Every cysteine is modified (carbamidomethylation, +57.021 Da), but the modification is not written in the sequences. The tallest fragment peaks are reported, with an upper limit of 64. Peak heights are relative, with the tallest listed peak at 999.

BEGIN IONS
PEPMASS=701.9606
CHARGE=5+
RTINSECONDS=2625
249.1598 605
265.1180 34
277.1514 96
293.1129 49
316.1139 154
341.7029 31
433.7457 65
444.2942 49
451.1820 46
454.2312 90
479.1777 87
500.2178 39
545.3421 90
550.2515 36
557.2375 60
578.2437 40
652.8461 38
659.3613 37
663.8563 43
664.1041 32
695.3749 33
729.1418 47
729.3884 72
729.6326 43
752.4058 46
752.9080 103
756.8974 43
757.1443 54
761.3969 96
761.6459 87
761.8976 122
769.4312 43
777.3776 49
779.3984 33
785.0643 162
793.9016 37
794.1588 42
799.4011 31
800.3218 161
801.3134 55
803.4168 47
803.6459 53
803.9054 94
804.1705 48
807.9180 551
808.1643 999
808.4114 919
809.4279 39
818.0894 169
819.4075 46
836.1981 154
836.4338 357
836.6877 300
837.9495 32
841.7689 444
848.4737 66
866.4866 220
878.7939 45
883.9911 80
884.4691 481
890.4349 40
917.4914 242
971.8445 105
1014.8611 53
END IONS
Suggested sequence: YLGEEYVKAVGNLRKCSTSSLLEACTFRRP as its M+1 isotope (confidence 85%)
PTMs: only the fixed ones; Backbone bonds with an ion: 9 of 29; Species: Homo sapiens; Observed mass: 3504.767 Da (M+1 peak)
Fragment assignments: 249.1598 -> a2; 277.1514 -> b2; 316.1139 -> int. GEE; 454.2312 -> y7^2; 479.1777 -> int. GEEY; 659.3613 -> y5-NH3; 785.0643 -> y20^3; 803.9054 -> y14-H2O^2; 818.0894 -> y21^3; 841.7689 -> y22^3; 884.4691 -> y23^3; 890.4349 -> y7-NH3; 917.4914 -> y24^3; 971.8445 -> y25^3; 1014.8611 -> y26^3

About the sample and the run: organism=Homo sapiens. Sample conditions: strain: primary adipose-derived stem cells; medium: StemPro E8 serum- and albumin-free medium; time: 24 h preconditioning; method: nanoUPLC C18 reversed phase, Q Exactive Plus, positive mode, label-free. Frag. method: HCD.